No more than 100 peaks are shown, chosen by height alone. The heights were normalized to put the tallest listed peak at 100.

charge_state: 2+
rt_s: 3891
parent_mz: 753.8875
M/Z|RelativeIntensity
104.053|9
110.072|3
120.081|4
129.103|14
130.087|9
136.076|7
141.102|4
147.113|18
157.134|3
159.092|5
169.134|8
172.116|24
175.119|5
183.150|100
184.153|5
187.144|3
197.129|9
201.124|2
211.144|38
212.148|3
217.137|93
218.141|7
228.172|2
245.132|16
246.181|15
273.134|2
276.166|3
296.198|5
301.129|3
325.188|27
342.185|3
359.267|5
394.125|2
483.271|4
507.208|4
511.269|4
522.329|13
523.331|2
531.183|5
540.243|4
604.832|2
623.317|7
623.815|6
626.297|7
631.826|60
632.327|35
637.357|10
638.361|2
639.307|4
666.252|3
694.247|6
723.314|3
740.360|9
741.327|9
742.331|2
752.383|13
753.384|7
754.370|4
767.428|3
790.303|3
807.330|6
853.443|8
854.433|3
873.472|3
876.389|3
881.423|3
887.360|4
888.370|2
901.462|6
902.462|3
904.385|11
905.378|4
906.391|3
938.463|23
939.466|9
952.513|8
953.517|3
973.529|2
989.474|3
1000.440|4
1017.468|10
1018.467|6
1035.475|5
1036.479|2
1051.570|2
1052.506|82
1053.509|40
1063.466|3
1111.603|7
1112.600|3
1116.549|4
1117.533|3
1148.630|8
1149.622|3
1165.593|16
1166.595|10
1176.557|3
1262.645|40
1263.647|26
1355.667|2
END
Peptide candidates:
#1 MIPINWDDYIVK | firm
Precursor mass error: +1.1 ppm; Matched intensity: 75%; Bonds covered: 9 of 11; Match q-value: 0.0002; Protein's organism: Photorhabdus laumondii; Precursor neutral mass: 1505.760 Da; Residues the ladder does not order: M1-I2, W6-D7
Fragment ions:
mz,ion
104.053,M immonium
129.103,y1-18
130.087,y1-17
136.076,Y immonium
147.113,y1
159.092,W immonium
183.150,internal IP-28
184.153,internal IP-28 13C
211.144,internal IP
212.148,internal IP 13C
217.137,a2
218.141,a2 13C
228.172,y2-18
245.132,b2
246.181,y2
273.134,internal NW-28
301.129,internal NW
325.188,internal PIN
342.185,b3
359.267,y3
394.125,internal DDY
507.208,internal DDYI
511.269,internal PINW
522.329,y4
523.331,y4 13C
531.183,internal NWDD
623.317,y10-17^2+
623.815,y10-17^2+ 13C
626.297,internal PINWD
631.826,y10^2+
632.327,y10^2+ 13C
637.357,y5
638.361,y5 13C
741.327,internal PINWDD
742.331,internal PINWDD 13C
938.463,y7
939.466,y7 13C
1035.475,y8-17
1036.479,y8-17 13C
1052.506,y8
1053.509,y8 13C
1165.593,y9
1166.595,y9 13C
1262.645,y10
1263.647,y10 13C

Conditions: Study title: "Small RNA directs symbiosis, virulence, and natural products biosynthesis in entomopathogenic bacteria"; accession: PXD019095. Material from Photorhabdus laumondii was analysed. Proteins were proteolysed with trypsin. Spectra were acquired on Q Exactive.